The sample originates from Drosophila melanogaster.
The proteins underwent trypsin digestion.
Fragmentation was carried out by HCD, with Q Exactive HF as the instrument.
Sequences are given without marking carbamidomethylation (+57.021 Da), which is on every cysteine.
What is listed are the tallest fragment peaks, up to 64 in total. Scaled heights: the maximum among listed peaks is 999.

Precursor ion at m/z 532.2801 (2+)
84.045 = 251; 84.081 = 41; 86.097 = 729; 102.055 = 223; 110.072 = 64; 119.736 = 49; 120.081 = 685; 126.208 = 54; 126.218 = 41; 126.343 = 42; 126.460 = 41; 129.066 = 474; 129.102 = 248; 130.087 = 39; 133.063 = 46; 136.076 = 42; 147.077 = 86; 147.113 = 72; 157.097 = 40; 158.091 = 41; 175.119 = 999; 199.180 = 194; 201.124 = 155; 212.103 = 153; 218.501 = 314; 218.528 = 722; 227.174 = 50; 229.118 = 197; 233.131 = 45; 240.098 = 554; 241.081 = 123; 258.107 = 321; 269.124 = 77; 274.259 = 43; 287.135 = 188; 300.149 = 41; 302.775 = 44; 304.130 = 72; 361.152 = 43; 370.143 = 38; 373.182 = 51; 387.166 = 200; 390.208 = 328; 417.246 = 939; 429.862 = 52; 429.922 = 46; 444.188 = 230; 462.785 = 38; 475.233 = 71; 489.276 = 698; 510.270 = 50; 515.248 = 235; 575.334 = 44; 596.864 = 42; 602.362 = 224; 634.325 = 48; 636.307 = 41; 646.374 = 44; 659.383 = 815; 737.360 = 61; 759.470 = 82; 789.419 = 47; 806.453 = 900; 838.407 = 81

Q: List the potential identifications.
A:
  EQFGLVNTR (confident, 99%)

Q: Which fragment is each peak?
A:
| m/z | ion |
|---|---|
| 84.05 | imm(E-H2O) |
| 86.10 | imm(L/I) |
| 102.06 | a(1) |
| 120.08 | imm(F) |
| 158.09 | y(1)-NH3 |
| 175.12 | y(1) |
| 240.10 | b(2)-H2O |
| 241.08 | b(2)-NH3 |
| 258.11 | b(2) |
| 373.18 | y(3)-NH3 |
| 387.17 | b(3)-H2O |
| 390.21 | y(3) |
| 444.19 | b(4)-H2O |
| 489.28 | y(4) |
| 602.36 | y(5) |
| 659.38 | y(6) |
| 789.42 | y(7)-NH3 |
| 806.45 | y(7) |

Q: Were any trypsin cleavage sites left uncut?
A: No missed sites.

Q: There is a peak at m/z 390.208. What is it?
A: m/z 390.208 is labelled y(3), which refers to the last 3 residues (NTR), charge 1+.

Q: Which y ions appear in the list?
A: y1, y3, y4, y5, y6 and y7.